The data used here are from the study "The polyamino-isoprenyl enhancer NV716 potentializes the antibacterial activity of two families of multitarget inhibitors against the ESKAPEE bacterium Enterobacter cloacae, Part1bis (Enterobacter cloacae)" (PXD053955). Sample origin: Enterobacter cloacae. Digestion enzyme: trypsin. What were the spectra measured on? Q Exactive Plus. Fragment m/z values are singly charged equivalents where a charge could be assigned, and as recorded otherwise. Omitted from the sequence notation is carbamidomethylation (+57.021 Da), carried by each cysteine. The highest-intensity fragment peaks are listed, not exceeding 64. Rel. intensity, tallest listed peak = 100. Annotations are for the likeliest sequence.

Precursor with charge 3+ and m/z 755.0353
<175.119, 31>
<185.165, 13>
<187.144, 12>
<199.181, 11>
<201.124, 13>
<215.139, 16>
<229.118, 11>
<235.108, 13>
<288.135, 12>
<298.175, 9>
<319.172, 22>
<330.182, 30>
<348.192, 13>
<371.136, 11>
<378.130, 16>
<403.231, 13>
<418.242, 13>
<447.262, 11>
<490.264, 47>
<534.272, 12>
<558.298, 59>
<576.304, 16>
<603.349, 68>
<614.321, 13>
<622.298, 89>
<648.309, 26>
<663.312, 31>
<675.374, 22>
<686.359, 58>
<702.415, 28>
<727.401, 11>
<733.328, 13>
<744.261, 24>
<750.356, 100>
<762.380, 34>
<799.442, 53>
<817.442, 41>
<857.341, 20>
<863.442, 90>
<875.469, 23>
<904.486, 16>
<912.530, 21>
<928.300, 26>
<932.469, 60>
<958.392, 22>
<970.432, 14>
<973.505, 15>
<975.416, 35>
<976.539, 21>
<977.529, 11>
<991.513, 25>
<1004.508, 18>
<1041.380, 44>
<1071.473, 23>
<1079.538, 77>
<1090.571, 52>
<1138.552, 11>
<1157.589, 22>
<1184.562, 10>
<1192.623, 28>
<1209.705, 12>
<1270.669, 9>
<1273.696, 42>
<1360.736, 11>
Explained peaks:
- 175.12: y1 +R
- 403.23: y3 +VE
- 490.26: y4 +S
- 603.35: y5 +L
- 702.42: y6 +V
- 817.44: y7 +D
- 932.47: y8 +D
- 1079.54: y9 +F
- 1192.62: y10 +L
- 215.14: b2 +LT
- 958.39: b8
- 1071.47: b9 +L
- 1184.56: b10 +L
- 187.14: a2
- 378.13: int(FDD)
- 744.26: int(PS[+27.9949]NCQE)
Top hit: LTPS[+27.9949]NCQELLFDDVLSVER (prob. 70%); something unlisted (prob. 30%)